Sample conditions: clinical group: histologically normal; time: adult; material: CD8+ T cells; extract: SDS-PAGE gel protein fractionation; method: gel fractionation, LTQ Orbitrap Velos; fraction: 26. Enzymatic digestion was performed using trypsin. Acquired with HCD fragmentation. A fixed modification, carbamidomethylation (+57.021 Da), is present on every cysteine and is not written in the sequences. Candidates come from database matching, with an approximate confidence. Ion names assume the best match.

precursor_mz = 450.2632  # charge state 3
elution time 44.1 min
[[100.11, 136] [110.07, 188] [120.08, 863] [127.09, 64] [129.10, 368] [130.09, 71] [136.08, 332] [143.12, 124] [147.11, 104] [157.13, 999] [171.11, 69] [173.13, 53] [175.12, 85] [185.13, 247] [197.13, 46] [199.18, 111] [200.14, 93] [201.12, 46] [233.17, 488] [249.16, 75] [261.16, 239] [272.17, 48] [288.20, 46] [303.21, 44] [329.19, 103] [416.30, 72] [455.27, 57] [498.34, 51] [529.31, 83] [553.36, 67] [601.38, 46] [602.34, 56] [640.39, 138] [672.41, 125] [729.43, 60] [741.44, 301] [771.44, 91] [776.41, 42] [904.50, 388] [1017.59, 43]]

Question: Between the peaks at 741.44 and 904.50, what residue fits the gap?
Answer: Measured gap 163.06 versus residue mass 163.06: a match to tyrosine (Y).

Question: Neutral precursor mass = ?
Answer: A neutral mass of 1347.768 Da follows from (m/z − 1.00728) × 3.

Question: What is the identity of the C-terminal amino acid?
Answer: The residue is lysine (K).

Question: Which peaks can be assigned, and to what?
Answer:
ion	m/z
y_1 +K	147.11
y_2 +R	303.21
y_3 +L	416.30
y_4 +H	553.36
y_5 +S	640.39
y_6 +T	741.44
y_7 +Y	904.50
y_8 +L	1017.59
b_2 +AL	185.13
y_1-H2O	129.10
y_1-NH3	130.09
y_3-NH3++	200.14
a_2	157.13
int. LF-CO	233.17
int. LF	261.16
Imm-H	110.07
Imm-F	120.08
Imm-Y	136.08

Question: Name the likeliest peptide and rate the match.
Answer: ALFLYTSHLRK (confidence 99%)